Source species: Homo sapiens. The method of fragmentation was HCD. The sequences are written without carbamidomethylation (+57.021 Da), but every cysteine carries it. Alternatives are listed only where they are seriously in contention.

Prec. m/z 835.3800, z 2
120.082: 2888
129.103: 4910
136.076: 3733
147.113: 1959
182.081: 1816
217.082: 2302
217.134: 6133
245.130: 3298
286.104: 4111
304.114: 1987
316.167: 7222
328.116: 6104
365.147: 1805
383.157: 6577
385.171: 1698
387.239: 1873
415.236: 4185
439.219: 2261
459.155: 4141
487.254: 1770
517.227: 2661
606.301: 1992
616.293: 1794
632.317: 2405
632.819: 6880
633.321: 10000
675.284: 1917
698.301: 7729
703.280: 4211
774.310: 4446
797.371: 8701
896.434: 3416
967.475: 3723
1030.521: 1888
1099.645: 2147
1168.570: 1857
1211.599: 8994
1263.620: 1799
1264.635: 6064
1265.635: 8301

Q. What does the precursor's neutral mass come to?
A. 1668.745 Da, which is the difference m/z − 1.00728 multiplied by 2.

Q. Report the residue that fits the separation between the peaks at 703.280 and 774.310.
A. The spacing comes out at 71.030. That corresponds to alanine (A), residue mass 71.037.

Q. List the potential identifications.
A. (-17.03)-QESMPFAVVGSDKEY
ID confidence: 99%
Close rivals: none found

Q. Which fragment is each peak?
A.
| m/z | ion |
|---|---|
| 182.081 | y1 |
| 439.219 | y3 |
| 698.301 | y6 |
| 797.371 | y7 |
| 896.434 | y8 |
| 967.475 | y9 |
| 1211.599 | y11 |
| 606.301 | y11(2+) |
| 328.116 | b3 |
| 459.155 | b4 |
| 703.280 | b6 |
| 774.310 | b7 |
| 675.284 | a6 |
| 316.167 | int(PFA) |
| 415.236 | int(PFAV) |
| 120.082 | Imm-F |
| 136.076 | Imm-Y |

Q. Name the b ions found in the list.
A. b3, b4, b6 and b7.

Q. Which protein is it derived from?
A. Neuronal-specific septin-3 (SEPTIN3, Q9UH03), residues 256 to 270.